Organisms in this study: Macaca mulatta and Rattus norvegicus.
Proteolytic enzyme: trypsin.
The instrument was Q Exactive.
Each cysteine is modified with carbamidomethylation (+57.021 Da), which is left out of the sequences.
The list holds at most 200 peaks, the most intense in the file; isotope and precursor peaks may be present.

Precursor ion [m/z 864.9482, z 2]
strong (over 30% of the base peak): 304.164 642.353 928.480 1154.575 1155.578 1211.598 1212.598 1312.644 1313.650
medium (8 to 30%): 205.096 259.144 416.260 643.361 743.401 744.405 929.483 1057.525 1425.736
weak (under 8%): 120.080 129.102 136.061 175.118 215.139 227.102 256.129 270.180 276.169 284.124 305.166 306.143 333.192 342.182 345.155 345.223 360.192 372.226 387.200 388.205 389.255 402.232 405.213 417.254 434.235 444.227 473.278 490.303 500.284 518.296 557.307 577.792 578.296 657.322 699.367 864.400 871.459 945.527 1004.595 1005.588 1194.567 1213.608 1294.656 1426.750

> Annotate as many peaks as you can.
y_12 (1211.598), y_11 (1154.575), y_13 (1312.644), b_3 (304.164), y_12 isotope (1212.598), y_9 (928.480), y_13 isotope (1313.650), y_6 (642.353), y_11 isotope (1155.578), y_7 (743.401), b_2 (205.096), y_4 (416.260), y_9 isotope (929.483), y_7 isotope (744.405), y_14 (1425.736), y_10 (1057.525), y_6 isotope (643.361), y_11 2+ (577.792), internal LT (215.139), immonium F (120.080), b_5-H2O (500.284), y_8 (871.459), y_1 (175.118), b_6-H2O (557.307), y_14 isotope (1426.750), y_3 (345.223), a_3 (276.169), internal PE (227.102), y_12 2nd isotope (1213.608), b_5 (518.296), internal GPE (284.124), y_12-NH3 (1194.567), b_3 isotope (305.166), a_5 (490.303), y_11 2+ isotope (578.296), internal GVL (270.180), internal TGP (256.129)

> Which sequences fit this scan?
1. FGVLTGPEGQTPEAGLR - 99%